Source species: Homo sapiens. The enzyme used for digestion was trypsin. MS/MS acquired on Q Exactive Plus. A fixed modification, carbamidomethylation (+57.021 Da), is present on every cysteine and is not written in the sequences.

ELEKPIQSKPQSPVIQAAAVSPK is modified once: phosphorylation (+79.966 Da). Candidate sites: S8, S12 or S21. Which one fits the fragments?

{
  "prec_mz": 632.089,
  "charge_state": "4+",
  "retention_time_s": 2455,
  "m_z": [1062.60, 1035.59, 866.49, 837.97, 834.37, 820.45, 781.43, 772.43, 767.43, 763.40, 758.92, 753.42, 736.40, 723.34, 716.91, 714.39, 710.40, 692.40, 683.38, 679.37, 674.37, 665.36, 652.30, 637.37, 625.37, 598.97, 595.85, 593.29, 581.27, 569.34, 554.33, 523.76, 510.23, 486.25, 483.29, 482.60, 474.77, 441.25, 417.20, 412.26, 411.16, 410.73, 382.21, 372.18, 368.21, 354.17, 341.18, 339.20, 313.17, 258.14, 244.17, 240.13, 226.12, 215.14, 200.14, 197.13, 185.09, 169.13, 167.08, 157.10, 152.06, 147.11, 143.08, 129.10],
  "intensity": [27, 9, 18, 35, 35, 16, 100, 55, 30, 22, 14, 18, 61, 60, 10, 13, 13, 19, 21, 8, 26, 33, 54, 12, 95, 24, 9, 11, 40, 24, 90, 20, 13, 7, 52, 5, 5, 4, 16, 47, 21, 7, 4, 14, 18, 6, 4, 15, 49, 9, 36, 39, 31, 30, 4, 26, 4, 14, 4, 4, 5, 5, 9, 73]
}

y5 at 581.27, y6 at 652.30 and b14^2 at 781.43 will fit S21 but will not fit S12. A fit to y5 at 581.27, y6 at 652.30 and b14^2 at 781.43 is obtained with S21 and not with S8. The modification is assigned to S21: ELEKPIQSKPQSPVIQAAAVS(+79.97)PK.

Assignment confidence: 99%
Interpreted peaks: 147.11 [y1]; 244.17 [y2]; 411.16 [y3]; 510.23 [y4]; 581.27 [y5]; 652.30 [y6]; 723.34 [y7]; 372.18 [b3]; 710.40 [b6]; 683.38 [b12^2]; 781.43 [b14^2]; 837.97 [b15^2]; 129.10 [y1-H2O]; 157.10 [y3-H3PO4^2]; 412.26 [y4-H3PO4]; 483.29 [y5-H3PO4]; 554.33 [y6-H3PO4]; 625.37 [y7-H3PO4]; 753.42 [y8-H3PO4]; 834.37 [y8-NH3]; 417.20 [y8-H2O^2]; 354.17 [b3-H2O]; 820.45 [b7-H2O]; 410.73 [b7-H2O^2]; 1035.59 [b9-H2O]; 674.37 [b12-H2O^2]; 772.43 [b14-H2O^2]; 215.14 [a2]; 143.08 [AA internal]; 167.08 [SP-H2O internal]; 169.13 [PV-CO internal]; 185.09 [SP internal]; 197.13 [PV internal]; 226.12 [PQ internal]; 240.13 [EK-H2O internal]; 258.14 [EK internal]; 339.20 [PIQ internal]; 441.25 [QSKP internal]